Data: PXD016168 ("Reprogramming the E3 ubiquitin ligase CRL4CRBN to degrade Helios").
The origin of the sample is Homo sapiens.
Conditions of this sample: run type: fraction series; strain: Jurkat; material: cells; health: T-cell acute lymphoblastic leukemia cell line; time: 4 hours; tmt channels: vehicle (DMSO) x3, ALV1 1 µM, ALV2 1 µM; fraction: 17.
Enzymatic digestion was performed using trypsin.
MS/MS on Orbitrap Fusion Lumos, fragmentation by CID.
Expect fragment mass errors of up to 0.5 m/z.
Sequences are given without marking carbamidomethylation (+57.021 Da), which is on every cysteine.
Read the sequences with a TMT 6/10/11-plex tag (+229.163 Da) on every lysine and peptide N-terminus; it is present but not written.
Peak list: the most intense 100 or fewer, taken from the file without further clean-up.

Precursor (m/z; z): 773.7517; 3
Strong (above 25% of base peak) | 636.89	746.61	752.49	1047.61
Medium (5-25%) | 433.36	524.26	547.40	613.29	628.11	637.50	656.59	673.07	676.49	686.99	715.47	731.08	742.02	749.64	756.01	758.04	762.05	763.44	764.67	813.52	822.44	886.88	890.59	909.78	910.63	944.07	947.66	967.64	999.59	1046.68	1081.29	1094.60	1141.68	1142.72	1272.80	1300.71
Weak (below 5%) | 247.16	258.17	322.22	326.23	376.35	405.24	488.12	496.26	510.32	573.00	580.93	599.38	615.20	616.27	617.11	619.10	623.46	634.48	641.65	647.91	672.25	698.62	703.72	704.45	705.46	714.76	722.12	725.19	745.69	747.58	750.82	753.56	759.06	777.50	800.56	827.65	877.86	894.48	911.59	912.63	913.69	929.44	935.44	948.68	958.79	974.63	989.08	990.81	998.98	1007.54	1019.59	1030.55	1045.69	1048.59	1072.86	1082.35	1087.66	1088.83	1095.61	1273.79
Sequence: LYGAQ(deam)FHPEVGLTENGK, almost certain
Monoisotopic mass: 2318.2312 Da; Precursor error: +0.9 ppm; Explained intensity: 38%; Taxon: Homo sapiens; Observed mass: 2318.233 Da; Stretches of unproven order: Y2-A4, P8-E9
Peak labels:
1047.61 → b7
636.89 → y10^2+
947.66 → y7
715.47 → b11^2+
910.63 → b6
1272.80 → y10
686.99 → b10^2+
763.44 → b5
524.26 → b7^2+ or y8^2+
676.49 → y4
547.40 → y3
1046.68 → y8
628.11 → y10-H2O^2+
944.07 → b15^2+
433.36 → y2
890.59 → y6
1048.59 → b7 M+1
376.35 → y1
705.46 → y11^2+
777.50 → y5
948.68 → y7 M+1
989.08 → y16^2+
911.59 → b6 M+1
634.48 → b4
1030.55 → b7-NH3